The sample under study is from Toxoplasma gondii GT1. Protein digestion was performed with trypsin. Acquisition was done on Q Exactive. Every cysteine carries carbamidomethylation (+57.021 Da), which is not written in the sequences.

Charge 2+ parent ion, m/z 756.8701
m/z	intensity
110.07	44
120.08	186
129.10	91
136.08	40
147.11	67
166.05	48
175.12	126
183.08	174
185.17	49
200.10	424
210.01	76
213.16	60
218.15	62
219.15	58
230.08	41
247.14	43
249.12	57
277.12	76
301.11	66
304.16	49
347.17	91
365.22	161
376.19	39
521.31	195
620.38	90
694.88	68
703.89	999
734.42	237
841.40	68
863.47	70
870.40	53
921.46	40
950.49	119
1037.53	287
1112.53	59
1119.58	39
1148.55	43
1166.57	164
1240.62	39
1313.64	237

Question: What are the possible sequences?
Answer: AQFESSNEVGVFAK
ID confidence: 98%

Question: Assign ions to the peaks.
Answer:
200.10  b2
1037.53  y10
1313.64  y12
521.31  y5
120.08  imm. F
183.08  b2-NH3
1166.57  y11
365.22  y3
950.49  y9
129.10  y1-H2O
347.17  b3
620.38  y6
277.12  internal-FE
863.47  y8
147.11  y1
218.15  y2
219.15  internal-VF-CO
249.12  internal-FE-CO
304.16  internal-GVF
247.14  internal-VF

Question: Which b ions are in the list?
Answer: b2 and b3.

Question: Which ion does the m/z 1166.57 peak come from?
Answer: m/z 1166.57 represents y11, namely the last 11 residues (ESSNEVGVFAK), charge 1+.